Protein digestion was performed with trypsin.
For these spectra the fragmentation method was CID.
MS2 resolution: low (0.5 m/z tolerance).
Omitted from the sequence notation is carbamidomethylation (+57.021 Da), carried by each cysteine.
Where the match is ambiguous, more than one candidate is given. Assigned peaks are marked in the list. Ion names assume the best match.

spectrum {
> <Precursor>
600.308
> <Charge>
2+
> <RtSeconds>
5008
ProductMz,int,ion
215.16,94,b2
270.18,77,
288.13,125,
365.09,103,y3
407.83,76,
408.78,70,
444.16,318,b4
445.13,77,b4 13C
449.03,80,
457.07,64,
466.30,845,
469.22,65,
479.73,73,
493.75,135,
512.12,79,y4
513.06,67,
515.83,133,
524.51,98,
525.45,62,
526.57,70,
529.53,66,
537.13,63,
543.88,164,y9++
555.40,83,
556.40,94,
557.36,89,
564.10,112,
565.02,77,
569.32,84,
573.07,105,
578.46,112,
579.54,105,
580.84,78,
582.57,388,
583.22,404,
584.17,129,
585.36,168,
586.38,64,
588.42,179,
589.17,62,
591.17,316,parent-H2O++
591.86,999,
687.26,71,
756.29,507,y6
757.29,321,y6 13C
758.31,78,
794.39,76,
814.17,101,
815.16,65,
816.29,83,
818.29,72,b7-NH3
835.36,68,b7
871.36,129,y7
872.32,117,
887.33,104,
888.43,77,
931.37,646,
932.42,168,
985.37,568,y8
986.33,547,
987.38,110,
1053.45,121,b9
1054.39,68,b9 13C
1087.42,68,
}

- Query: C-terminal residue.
  K, that is, lysine.

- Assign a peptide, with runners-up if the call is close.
  LTNDPFFFAK (prob. 0.99)

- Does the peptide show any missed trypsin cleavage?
  No missed cleavages.